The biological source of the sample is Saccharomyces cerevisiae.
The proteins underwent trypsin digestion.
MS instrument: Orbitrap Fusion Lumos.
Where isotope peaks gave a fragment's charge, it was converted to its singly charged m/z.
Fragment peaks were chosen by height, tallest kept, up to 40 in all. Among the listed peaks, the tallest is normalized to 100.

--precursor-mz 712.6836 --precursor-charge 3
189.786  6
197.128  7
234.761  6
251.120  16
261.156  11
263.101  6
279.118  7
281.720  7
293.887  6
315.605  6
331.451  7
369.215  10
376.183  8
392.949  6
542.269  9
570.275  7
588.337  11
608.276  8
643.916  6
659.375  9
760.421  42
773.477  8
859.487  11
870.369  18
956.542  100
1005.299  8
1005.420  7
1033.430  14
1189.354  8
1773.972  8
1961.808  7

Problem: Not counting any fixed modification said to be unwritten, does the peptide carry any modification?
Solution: No, there is none to report.

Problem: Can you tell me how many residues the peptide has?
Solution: Residue count: 18.

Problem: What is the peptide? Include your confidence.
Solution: MFTDLFDYFPVTALVDNK 99%

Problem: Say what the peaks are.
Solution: 261.156 [y2], 376.183 [y3], 588.337 [y5], 659.375 [y6], 760.421 [y7], 859.487 [y8], 956.542 [y9], 279.118 [b2], 608.276 [b5], 870.369 [b7], 1033.430 [b8], 251.120 [a2], 197.128 [internal-PV], 263.101 [internal-FD], 369.215 [internal-PVTA]

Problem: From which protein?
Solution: Serine/threonine-protein phosphatase PP2A-2 catalytic subunit (PPH22, P23595), residues 213 to 230.

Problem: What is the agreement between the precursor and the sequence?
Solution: Error in ppm: +0.2 (calculated m/z 712.6835).

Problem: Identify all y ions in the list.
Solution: y2, y3, y5, y6, y7, y8 and y9.